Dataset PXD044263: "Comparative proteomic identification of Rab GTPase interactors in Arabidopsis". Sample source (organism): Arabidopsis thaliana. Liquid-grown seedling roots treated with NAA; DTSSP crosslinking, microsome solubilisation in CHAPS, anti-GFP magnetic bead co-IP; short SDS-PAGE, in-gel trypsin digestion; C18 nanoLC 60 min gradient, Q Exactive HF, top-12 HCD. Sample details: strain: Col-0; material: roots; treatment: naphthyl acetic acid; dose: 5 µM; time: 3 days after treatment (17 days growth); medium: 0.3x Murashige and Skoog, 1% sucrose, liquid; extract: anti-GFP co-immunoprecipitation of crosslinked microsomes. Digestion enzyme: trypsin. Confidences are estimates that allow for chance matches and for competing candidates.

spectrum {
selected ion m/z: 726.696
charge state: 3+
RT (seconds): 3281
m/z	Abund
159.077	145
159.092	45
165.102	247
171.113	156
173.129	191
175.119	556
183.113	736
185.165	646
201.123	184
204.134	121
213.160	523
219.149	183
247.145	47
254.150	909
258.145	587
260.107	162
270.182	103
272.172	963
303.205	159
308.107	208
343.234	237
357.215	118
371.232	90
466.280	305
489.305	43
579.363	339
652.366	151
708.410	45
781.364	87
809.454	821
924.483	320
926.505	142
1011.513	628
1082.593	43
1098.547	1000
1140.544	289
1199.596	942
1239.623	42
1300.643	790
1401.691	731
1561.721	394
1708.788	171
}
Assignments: y1 at 175.119 | y3 at 466.280 | y4 at 579.363 | y5 at 708.410 | y6 at 809.454 | y7 at 924.483 | y8 at 1011.513 | y9 at 1098.547 | y10 at 1199.596 | y11 at 1300.643 | y12 at 1401.691 | y13 at 1561.721 | y13++ at 781.364 | y14 at 1708.788 | b2 at 201.123 | b4 at 371.232 | b2-H2O at 183.113 | b3-H2O at 254.150 | a2 at 173.129 | a4 at 343.234 | internal SA at 159.077 | internal AV at 171.113 | internal VF-CO at 219.149 | internal VF at 247.145 | internal SAV at 258.145 | internal AVV at 270.182 | internal FC[Carbamidomethyl] at 308.107 | internal SAVV at 357.215
Matches:
- ISAVVFC[Carbamidomethyl]TTTSSDTEIYKR [99%]
Mods: carbamidomethylation on C7
Formula: C94H152N24O33S
Calculated monoisotopic mass: 2177.0674 Da
Share of listed intensity explained: 76%
Bond coverage: 15 of 18